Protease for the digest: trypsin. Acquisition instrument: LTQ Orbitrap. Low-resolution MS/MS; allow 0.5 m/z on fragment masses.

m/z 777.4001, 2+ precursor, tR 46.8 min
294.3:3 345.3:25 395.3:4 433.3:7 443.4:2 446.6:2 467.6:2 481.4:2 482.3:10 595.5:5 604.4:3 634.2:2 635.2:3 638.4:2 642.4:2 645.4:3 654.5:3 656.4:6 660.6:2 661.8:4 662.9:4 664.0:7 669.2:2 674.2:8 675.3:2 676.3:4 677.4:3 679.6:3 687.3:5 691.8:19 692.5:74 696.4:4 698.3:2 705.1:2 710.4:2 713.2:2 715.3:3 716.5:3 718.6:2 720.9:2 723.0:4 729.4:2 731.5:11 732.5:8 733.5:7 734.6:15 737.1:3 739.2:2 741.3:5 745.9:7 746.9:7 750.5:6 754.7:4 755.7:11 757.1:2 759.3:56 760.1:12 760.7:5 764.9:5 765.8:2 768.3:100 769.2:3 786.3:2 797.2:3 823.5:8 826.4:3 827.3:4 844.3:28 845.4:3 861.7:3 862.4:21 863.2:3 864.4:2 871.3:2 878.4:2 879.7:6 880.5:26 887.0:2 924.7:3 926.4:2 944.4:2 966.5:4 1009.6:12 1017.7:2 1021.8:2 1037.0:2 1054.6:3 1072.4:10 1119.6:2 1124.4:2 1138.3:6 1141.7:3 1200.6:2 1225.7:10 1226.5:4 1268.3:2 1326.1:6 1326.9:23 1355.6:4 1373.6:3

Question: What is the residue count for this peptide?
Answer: Its length is 14 residues.

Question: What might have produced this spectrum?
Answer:
1. VQTSEEGMPLSTIR(+6.02), 0.99

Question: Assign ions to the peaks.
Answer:
* 768.3 = precursor-18^2+
* 692.5 = y6
* 844.3 = b8-18
* 880.5 = y8
* 1326.9 = y12
* 862.4 = b8
* 1009.6 = y9
* 731.5 = b7
* 1072.4 = b10
* 1225.7 = y11
* 482.3 = y4
* 674.2 = b6
* 823.5 = y7
* 656.4 = b6-18
* 595.5 = y5
* 1355.6 = b13-18
* 395.3 = y3
* 1226.5 = y11 iso1
* 863.2 = b8 iso1
* 1054.6 = b10-18
* 294.3 = y2

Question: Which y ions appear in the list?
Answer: y2, y3, y4, y5, y6, y7, y8, y9, y11 and y12.

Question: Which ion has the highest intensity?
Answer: You are looking at precursor-18^2+ at m/z 768.3, which corresponds to the whole peptide after loss of water.

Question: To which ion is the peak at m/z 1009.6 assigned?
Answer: m/z 1009.6, ion y9, the last 9 residues (EGMPLSTIR), charge 1+.

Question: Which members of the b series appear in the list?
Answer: b6, b7, b8 and b10.